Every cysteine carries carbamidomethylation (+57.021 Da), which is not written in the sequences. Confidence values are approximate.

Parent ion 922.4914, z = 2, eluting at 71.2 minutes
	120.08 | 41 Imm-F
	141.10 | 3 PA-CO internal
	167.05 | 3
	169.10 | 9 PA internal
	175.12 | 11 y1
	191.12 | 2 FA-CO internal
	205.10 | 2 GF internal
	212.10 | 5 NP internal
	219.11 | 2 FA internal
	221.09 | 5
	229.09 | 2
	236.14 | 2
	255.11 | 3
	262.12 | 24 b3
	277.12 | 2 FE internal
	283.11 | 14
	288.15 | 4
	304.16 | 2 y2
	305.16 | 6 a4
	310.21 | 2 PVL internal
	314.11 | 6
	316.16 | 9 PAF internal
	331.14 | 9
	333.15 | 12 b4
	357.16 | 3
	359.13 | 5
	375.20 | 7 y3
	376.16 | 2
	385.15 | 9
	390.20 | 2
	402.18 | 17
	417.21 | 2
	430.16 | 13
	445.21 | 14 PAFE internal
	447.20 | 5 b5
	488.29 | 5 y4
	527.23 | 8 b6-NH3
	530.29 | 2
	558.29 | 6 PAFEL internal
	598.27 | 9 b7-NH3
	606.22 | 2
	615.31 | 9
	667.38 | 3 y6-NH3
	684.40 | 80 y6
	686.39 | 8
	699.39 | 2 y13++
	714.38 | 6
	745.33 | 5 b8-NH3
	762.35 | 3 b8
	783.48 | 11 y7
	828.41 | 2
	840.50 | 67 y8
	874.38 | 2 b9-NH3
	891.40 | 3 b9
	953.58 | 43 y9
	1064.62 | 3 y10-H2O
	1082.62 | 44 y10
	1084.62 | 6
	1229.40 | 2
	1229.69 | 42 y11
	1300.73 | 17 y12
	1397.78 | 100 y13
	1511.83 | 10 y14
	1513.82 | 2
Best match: GGFANPAFELGVPVLAER
Probability correct: 0.99
PTMs: none
Molecular formula: C85H130N22O24
Monoisotopic mass: 1842.9628 Da
Backbone bonds with an ion: 14 of 17
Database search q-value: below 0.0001
From protein: Malate/L-lactate dehydrogenase family protein (BruAb2_0939, F8WJV0)
Taxon: Brucella abortus
Measured neutral mass: 1842.968 Da

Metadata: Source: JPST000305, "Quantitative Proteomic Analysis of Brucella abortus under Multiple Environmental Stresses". Biological source: Brucella abortus. Digest: trypsin. Acquisition was done on Q Exactive.